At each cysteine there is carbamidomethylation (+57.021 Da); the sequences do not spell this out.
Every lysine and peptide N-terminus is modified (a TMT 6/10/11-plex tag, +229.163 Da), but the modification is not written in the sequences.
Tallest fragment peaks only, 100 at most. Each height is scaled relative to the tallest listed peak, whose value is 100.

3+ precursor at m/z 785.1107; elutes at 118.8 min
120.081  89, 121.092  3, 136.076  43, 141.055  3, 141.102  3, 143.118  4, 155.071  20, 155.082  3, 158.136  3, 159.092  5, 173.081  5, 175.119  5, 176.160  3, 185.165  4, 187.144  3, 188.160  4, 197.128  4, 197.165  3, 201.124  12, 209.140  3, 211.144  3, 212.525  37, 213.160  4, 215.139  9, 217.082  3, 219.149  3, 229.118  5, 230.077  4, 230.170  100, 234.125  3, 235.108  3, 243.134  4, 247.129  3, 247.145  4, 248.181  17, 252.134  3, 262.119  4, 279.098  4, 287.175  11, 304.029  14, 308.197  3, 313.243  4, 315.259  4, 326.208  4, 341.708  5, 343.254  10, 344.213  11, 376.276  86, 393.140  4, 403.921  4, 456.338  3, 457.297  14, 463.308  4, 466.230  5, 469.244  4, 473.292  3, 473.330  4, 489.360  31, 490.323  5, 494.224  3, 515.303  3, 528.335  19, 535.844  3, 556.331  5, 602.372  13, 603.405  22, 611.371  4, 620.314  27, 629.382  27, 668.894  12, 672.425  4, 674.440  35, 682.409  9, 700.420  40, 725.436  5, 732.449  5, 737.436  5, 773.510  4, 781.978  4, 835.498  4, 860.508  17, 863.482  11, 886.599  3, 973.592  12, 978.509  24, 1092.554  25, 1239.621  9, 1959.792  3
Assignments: 376.276 (y1) | 489.360 (y2) | 603.405 (y3) | 674.440 (y4) | 773.510 (y5) | 886.599 (y6) | 344.213 (b1) | 457.297 (b2) | 528.335 (b3) | 629.382 (b4) | 700.420 (b5) | 863.482 (b6) | 978.509 (b7) | 1092.554 (b8) | 1239.621 (b9) | 611.371 (b4-H2O) | 682.409 (b5-H2O) | 672.425 (a5) | 185.165 (internal LV-CO) | 201.124 (internal VE-CO) | 213.160 (internal LV) | 215.139 (internal EL-CO) | 219.149 (internal FV-CO) | 229.118 (internal VE) | 230.077 (internal DN) | 234.125 (internal NF-CO) | 235.108 (internal AY) | 243.134 (internal EL) | 247.145 (internal FV) | 262.119 (internal NF) | 279.098 (internal YD) | 393.140 (internal YDN) | 120.081 (imm(F)) | 136.076 (imm(Y)) | 230.170 (whole tag)
Proposed sequence: NLATAYDNFVELVANLK [0.99]
Chemical formula: C102[13C]8H175N23[15N]2O31
Calculated monoisotopic mass: 2352.3095 Da
Mass error: +0.3 ppm
Explained intensity: 66%
Backbone bonds with an ion: 15 of 16
Organism: Mus musculus
Precursor neutral mass: 2352.310 Da

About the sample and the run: The sample is from Mus musculus. Sample details: material: liver. Digested with trypsin. Run on Q Exactive HF.